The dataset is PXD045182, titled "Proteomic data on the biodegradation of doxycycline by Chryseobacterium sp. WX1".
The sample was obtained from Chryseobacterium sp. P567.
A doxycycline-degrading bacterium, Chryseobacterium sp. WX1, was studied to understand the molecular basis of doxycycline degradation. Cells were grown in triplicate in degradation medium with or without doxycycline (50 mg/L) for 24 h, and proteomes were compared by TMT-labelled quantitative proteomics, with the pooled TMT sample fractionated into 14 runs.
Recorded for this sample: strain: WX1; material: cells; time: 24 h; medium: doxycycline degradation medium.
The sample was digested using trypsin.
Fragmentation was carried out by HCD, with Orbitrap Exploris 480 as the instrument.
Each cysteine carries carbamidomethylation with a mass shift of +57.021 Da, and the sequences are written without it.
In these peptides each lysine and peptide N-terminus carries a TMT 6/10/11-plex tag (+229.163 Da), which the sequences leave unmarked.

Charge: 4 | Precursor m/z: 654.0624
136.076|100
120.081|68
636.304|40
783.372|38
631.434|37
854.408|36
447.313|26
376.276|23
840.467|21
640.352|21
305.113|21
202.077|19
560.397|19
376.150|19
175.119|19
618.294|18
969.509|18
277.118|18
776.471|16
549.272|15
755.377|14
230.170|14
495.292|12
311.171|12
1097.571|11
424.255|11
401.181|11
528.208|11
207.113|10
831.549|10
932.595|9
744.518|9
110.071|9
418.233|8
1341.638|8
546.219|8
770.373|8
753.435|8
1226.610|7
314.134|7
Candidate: MGMSFAYGPTDEQESINTLHR
Confidence: secure
PTMs: only the fixed ones
Elemental formula: C109[13C]4H174N29[15N]O37S2
Monoisotopic mass: 2612.2202 Da
Error: +0.1 ppm
Backbone bonds with an ion: 14 of 20
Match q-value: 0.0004
From protein: Aldo/keto reductase (EU348_09665, A0A411DM72)
Termini: one end was not made by the enzyme
Assignments:
136.076|100 = immonium Y
120.081|68 = immonium F
636.304|40 = b_4
783.372|38 = b_5
631.434|37 = none
854.408|36 = b_6
447.313|26 = none
376.276|23 = none
840.467|21 = y_7
640.352|21 = y_5
305.113|21 = none
202.077|19 = none
560.397|19 = none
376.150|19 = none
175.119|19 = y_1
618.294|18 = b_4-H2O
969.509|18 = y_8
277.118|18 = none
776.471|16 = none
549.272|15 = b_3
755.377|14 = a_5
230.170|14 = tag ion
495.292|12 = none
311.171|12 = none
1097.571|11 = y_9
424.255|11 = none
401.181|11 = none
528.208|11 = none
207.113|10 = none
831.549|10 = none
932.595|9 = none
744.518|9 = none
110.071|9 = immonium H
418.233|8 = b_2
1341.638|8 = y_11
546.219|8 = none
770.373|8 = y_13^2
753.435|8 = y_6
1226.610|7 = y_10
314.134|7 = int PTD